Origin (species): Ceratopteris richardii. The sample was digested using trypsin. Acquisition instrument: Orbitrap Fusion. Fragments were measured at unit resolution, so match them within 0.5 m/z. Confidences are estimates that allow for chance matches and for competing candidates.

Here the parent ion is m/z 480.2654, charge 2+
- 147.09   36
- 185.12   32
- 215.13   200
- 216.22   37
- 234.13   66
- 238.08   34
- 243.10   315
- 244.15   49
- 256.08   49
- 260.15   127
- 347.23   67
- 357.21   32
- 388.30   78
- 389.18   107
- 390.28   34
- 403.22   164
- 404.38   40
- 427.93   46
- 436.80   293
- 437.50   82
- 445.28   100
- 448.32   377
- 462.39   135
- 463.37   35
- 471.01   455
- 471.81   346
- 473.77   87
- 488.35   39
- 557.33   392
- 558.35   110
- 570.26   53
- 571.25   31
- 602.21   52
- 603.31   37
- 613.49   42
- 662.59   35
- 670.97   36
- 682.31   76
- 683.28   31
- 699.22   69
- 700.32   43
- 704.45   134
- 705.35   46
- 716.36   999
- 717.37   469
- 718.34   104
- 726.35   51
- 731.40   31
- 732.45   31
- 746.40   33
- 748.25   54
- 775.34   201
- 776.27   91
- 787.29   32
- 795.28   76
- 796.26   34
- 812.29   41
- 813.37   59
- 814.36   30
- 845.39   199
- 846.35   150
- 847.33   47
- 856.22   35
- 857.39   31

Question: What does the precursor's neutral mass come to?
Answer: It is 958.516 Da, since (m/z − 1.00728) × 2 gives that value.

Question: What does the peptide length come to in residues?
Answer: Number of residues: 9.

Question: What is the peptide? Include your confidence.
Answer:
  SPAM[Oxidation]PILSK 99%

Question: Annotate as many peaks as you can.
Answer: [(147.09, "y1+"), (185.12, "b2+"), (234.13, "y2+"), (238.08, "b3-H2O+"), (256.08, "b3+"), (347.23, "y3+"), (403.22, "b4+"), (404.38, "b4+ iso1"), (436.80, "y8++"), (471.01, "precursor-H2O++"), (557.33, "y5+"), (558.35, "y5+ iso1"), (613.49, "b6+"), (704.45, "y6+"), (705.35, "y6+ iso1"), (726.35, "b7+"), (775.34, "y7+"), (776.27, "y7+ iso1"), (813.37, "b8+"), (814.36, "b8+ iso1")]

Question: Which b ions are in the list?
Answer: b2, b3, b4, b6, b7 and b8.

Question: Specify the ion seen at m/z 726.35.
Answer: m/z 726.35 is b7+: the first 7 residues (SPAMPIL), charge 1+.

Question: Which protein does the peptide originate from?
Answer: alanine--glyoxylate transaminase (KP509_12G065300, A0A8T2TPJ6), residues 37 to 45.